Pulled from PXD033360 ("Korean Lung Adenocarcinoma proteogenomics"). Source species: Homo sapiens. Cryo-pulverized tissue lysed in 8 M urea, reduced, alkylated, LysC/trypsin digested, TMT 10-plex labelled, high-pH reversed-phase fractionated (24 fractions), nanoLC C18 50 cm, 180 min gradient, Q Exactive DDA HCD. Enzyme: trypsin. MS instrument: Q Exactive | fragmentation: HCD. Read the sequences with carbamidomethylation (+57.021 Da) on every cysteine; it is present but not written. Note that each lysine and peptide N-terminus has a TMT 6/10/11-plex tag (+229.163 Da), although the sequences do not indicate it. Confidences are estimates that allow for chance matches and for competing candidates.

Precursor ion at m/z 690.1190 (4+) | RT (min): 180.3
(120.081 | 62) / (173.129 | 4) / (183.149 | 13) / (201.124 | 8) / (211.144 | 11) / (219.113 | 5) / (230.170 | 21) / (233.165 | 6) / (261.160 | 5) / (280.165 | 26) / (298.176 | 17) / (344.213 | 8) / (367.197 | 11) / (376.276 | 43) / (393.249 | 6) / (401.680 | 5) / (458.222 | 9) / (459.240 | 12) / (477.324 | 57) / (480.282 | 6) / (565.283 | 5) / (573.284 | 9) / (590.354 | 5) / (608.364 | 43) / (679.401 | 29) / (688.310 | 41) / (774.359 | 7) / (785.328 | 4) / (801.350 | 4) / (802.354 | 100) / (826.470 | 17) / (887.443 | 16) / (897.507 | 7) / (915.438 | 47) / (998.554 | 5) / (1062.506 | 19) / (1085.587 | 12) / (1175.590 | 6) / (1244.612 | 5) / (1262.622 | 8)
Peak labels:
802.354,b5
120.081,F immonium
477.324,y2
915.438,b6
376.276,y1
608.364,y3
688.310,b4
679.401,y4
280.165,int. LSP-H2O
230.170,cleaved tag
1062.506,b7
826.470,y5
298.176,int. LSP
887.443,a6
183.149,int. PL-CO
459.240,b2
1085.587,y8
211.144,int. PL
573.284,b3
344.213,b1
1262.622,b9
201.124,int. LS
774.359,a5
897.507,y6
1175.590,b8
233.165,int. IF-CO
1244.612,b9-H2O
998.554,y7
261.160,int. IF
590.354,y3-H2O
219.113,int. AF
785.328,b5-NH3
173.129,int. LS-CO
Leading candidate: NDNDNIFLSPLSISTAFAMTK (99%)
Elemental formula: C117[13C]8H199N27[15N]2O38S; Precursor error: +0.3 ppm; Explained intensity: 94%; Bonds covered: 17 of 20; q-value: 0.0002; Protein: Antithrombin-III (SERPINC1, P01008); Protein's organism: Homo sapiens; Precursor neutral mass: 2756.447 Da